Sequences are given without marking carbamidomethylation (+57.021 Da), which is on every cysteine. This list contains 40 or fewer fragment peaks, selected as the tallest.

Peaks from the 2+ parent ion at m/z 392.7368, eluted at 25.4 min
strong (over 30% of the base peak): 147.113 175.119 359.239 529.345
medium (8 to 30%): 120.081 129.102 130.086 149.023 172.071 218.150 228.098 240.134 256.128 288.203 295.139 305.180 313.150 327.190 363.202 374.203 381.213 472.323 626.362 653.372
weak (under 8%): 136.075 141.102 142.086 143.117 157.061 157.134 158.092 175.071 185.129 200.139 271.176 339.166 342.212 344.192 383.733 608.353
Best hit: (+27.99)-LNGIALR
Match probability: 90%
Chemical formula: C34H61N11O10 | Cleavages seen: 6 of 6 | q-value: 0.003 | Residues whose order the peaks leave open: none
Assignments: b1 (142.086); int. IA-CO (157.134); y1-NH3 (158.092); int. NG (172.071); y1 (175.119); int. IA (185.129); b2 (256.128); y2-NH3 (271.176); y2 (288.203); b3-H2O (295.139); b3 (313.150); y3-NH3 (342.212); y3 (359.239); precursor-H2O^2+ (383.733); y4 (472.323); y5 (529.345); y6-NH3 (626.362)

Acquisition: The sample was sourced from Arabidopsis thaliana. The study looks for proteins that interact with QQS during Arabidopsis pollen development. Anther proteins from wild type and from plants overexpressing tagged QQS (35S:QQS-Flag or 35S:QQS-GFP) at flower stages 12-15 were immunoprecipitated with anti-Flag or GFP-Trap beads and analysed by mass spectrometry. Sample details: material: anthers; time: flower stage 12-15; extract: immunoprecipitate. Proteolysis was carried out with trypsin. The instrument was LTQ, and the fragmentation method was HCD.